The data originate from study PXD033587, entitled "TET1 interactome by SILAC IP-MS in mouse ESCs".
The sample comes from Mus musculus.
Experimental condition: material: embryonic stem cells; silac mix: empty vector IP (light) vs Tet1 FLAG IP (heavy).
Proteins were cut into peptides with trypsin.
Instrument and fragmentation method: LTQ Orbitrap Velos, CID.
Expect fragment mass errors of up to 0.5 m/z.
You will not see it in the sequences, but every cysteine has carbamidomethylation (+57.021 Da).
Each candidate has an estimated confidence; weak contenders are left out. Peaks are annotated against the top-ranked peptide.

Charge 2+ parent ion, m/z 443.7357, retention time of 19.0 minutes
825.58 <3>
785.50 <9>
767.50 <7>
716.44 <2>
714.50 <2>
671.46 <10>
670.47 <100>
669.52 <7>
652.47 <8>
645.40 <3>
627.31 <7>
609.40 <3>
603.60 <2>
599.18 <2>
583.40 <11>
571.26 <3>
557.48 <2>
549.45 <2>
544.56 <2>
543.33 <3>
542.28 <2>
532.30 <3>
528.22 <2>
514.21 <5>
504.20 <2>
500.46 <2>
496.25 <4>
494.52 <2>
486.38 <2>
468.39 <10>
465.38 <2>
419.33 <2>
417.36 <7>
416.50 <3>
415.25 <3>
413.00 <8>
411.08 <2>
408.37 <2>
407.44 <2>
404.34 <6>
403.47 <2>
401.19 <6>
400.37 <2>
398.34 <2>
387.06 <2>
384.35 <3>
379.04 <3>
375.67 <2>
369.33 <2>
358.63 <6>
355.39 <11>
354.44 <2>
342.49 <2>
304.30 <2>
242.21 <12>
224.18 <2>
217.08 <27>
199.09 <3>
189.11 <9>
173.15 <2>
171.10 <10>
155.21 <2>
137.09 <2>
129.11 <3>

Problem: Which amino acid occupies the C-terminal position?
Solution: Lysine [K].

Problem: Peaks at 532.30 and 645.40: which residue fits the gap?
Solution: Taking the difference yields 113.10, in agreement with leucine or isoleucine (L/I), residue mass 113.08.

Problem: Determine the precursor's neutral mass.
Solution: Mass (neutral) 885.457 Da, computed as (m/z − 1.00728) × 2.

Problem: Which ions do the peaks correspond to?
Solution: 670.47 y6 | 217.08 b2 | 242.21 y2 | 355.39 y3 | 583.40 y5 | 671.46 y6 isotope | 468.39 y4 | 189.11 a2 | 785.50 y7 | 652.47 y6-H2O | 627.31 b6-H2O | 767.50 y7-H2O | 401.19 b4-H2O | 514.21 b5-H2O | 645.40 b6 | 532.30 b5 | 199.09 b2-H2O | 137.09 y1-H2O | 155.21 y1

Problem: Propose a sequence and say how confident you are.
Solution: TDSDIISK(+8.01)
How sure: 99%
Other possibilities: n/a

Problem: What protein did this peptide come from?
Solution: U2 small nuclear ribonucleoprotein B'' (Snrpb2, Q9CQI7), residues 86 to 93.

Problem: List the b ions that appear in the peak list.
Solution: b2, b5 and b6.

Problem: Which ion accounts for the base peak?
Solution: Ion: y6. m/z: 670.47. Corresponds to the last 6 residues (SDIISK), charge 1+.

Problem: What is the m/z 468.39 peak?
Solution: The peak at m/z 468.39 belongs to y4, i.e. the last 4 residues (IISK), charge 1+.